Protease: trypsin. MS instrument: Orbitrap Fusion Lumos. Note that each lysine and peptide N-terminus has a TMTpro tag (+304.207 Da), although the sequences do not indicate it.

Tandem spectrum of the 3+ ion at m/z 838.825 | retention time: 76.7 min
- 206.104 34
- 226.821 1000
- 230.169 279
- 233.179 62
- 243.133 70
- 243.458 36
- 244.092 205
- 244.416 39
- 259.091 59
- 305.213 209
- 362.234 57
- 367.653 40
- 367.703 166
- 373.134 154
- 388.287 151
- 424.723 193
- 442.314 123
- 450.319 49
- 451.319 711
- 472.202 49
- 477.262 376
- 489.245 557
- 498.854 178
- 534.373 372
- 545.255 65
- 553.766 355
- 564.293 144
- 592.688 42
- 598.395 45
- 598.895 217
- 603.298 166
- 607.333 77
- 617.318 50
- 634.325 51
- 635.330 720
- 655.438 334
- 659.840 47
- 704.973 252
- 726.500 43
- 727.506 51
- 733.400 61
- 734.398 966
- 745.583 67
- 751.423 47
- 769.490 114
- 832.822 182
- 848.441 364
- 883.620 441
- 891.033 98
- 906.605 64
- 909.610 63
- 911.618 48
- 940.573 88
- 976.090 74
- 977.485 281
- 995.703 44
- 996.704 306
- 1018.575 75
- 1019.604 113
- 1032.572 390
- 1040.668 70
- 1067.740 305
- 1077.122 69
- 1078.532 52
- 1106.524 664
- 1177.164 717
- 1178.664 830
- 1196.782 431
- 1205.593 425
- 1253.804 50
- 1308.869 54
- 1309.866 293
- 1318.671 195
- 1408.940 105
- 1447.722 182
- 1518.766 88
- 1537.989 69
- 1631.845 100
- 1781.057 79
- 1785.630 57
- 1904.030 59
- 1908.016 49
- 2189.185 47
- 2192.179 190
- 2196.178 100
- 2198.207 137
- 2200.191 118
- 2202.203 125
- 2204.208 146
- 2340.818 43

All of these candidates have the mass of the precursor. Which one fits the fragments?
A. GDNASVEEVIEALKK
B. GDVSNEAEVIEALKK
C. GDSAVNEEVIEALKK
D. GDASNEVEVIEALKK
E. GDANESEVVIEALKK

C
The counts of b and y ions that match are 28 for A, 27 for B, 35 for C, 29 for D and 24 for E.

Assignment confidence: 0.99
Labelled peaks: 451.319 [y1], 883.620 [y2], 442.314 [y2^2], 996.704 [y3], 498.854 [y3^2], 1067.740 [y4], 534.373 [y4^2], 1196.782 [y5], 598.895 [y5^2], 1309.866 [y6], 655.438 [y6^2], 1408.940 [y7], 704.973 [y7^2], 1537.989 [y8], 769.490 [y8^2], 1781.057 [y10], 891.033 [y10^2], 940.573 [y11^2], 976.090 [y12^2], 1019.604 [y13^2], 1077.122 [y14^2], 362.234 [b1], 477.262 [b2], 564.293 [b3], 635.330 [b4], 734.398 [b5], 848.441 [b6], 977.485 [b7], 1106.524 [b8], 1205.593 [b9], 1318.671 [b10], 1447.722 [b11], 1518.766 [b12], 1631.845 [b13], 1032.572 [b14^2], 617.318 [b4-18], 607.333 [a4], 1078.532 [a8], 832.822 [p-18^3], 243.133 [int. IE], 244.092 [int. NE], 259.091 [int. EE], 373.134 [int. NEE], 472.202 [int. VNEE], 305.213 [intact tag]